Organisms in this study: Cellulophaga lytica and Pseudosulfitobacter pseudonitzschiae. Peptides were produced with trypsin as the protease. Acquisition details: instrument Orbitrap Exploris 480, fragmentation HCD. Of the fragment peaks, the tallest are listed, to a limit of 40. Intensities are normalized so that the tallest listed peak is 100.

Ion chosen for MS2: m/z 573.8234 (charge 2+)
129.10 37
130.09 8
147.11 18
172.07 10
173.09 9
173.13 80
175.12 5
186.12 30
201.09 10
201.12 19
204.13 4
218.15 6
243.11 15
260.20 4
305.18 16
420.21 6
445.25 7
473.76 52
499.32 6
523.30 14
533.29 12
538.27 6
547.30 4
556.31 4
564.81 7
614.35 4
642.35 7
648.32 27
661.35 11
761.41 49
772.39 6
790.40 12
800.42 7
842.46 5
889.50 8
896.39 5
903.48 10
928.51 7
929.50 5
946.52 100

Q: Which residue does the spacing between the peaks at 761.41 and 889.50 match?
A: Difference 128.09, in line with lysine (K) (residue mass 128.09).

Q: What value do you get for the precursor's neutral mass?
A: M = (m/z − 1.00728) × 2 = 1145.632 Da.

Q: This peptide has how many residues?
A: 11 residues in total.

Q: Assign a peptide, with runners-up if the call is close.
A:
1. TVGKIDLDSAK (prob. 0.99)

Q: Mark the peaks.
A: 946.52 -> y9; 173.13 -> a2; 473.76 -> y9^2+; 761.41 -> y7; 129.10 -> y1-H2O; 186.12 -> internal-GK; 648.32 -> y6; 201.12 -> b2; 147.11 -> y1; 305.18 -> y3; 523.30 -> y10^2+; 533.29 -> y5; 130.09 -> y1-NH3; 889.50 -> y8; 564.81 -> p-H2O^2+; 928.51 -> y9-H2O; 445.25 -> y8^2+; 218.15 -> y2; 420.21 -> y4; 499.32 -> b5; 929.50 -> b9; 842.46 -> b8; 614.35 -> b6

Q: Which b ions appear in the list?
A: b2, b5, b6, b8 and b9.

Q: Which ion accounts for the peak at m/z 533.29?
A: m/z 533.29 is assigned as y5, that is, the last 5 residues (LDSAK), charge 1+.

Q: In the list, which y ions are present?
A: y1, y2, y3, y4, y5, y6, y7, y8, y9 and y10.